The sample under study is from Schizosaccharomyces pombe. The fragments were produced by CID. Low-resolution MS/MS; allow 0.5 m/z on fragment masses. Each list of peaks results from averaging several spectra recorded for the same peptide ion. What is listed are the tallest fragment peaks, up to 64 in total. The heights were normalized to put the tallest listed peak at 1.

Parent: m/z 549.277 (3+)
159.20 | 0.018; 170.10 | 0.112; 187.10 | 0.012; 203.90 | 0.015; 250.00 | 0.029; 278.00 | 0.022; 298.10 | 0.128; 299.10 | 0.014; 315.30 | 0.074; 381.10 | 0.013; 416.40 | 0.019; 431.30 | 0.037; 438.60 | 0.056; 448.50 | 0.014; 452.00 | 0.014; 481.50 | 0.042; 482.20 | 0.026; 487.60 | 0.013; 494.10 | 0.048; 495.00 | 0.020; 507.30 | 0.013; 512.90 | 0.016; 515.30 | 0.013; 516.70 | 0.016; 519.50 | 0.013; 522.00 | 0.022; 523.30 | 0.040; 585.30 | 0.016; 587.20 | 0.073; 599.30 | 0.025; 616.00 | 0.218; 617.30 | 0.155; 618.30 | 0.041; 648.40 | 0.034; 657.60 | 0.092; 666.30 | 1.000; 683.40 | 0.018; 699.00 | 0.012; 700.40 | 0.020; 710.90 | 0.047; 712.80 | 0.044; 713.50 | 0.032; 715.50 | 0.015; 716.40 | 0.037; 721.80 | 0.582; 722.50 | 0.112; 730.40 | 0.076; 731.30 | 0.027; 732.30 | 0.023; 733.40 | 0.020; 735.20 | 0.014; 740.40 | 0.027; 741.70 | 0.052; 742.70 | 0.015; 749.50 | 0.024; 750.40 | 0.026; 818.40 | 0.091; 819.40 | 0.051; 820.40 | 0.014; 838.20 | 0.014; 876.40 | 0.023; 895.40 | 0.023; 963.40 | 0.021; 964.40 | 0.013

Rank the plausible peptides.
1. WQTGPLSC[+57.0215]VSVFHK [99%]

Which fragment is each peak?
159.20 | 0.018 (?); 170.10 | 0.112 (?); 187.10 | 0.012 (?); 203.90 | 0.015 (?); 250.00 | 0.029 (?); 278.00 | 0.022 (?); 298.10 | 0.128 (b2-NH3+); 299.10 | 0.014 (?); 315.30 | 0.074 (b2+); 381.10 | 0.013 (?); 416.40 | 0.019 (?); 431.30 | 0.037 (y3+); 438.60 | 0.056 (?); 448.50 | 0.014 (?); 452.00 | 0.014 (?); 481.50 | 0.042 (?); 482.20 | 0.026 (y8++); 487.60 | 0.013 (?); 494.10 | 0.048 (?); 495.00 | 0.020 (?); 507.30 | 0.013 (?); 512.90 | 0.016 (?); 515.30 | 0.013 (?); 516.70 | 0.016 (?); 519.50 | 0.013 (?); 522.00 | 0.022 (?); 523.30 | 0.040 (?); 585.30 | 0.016 (?); 587.20 | 0.073 (?); 599.30 | 0.025 (?); 616.00 | 0.218 (y11++); 617.30 | 0.155 (y5+); 618.30 | 0.041 (y5+ 13C); 648.40 | 0.034 (?); 657.60 | 0.092 (y12-H2O++); 666.30 | 1.000 (y12++); 683.40 | 0.018 (?); 699.00 | 0.012 (?); 700.40 | 0.020 (?); 710.90 | 0.047 (?); 712.80 | 0.044 (?); 713.50 | 0.032 (?); 715.50 | 0.015 (?); 716.40 | 0.037 (y6+); 721.80 | 0.582 (y13-H2O++ or y13-NH3++); 722.50 | 0.112 (?); 730.40 | 0.076 (y13++); 731.30 | 0.027 (?); 732.30 | 0.023 (?); 733.40 | 0.020 (?); 735.20 | 0.014 (?); 740.40 | 0.027 (?); 741.70 | 0.052 (?); 742.70 | 0.015 (?); 749.50 | 0.024 (?); 750.40 | 0.026 (b13++); 818.40 | 0.091 (?); 819.40 | 0.051 (?); 820.40 | 0.014 (?); 838.20 | 0.014 (?); 876.40 | 0.023 (y7+); 895.40 | 0.023 (?); 963.40 | 0.021 (y8+); 964.40 | 0.013 (y8+ 13C)

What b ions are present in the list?
b2 and b13.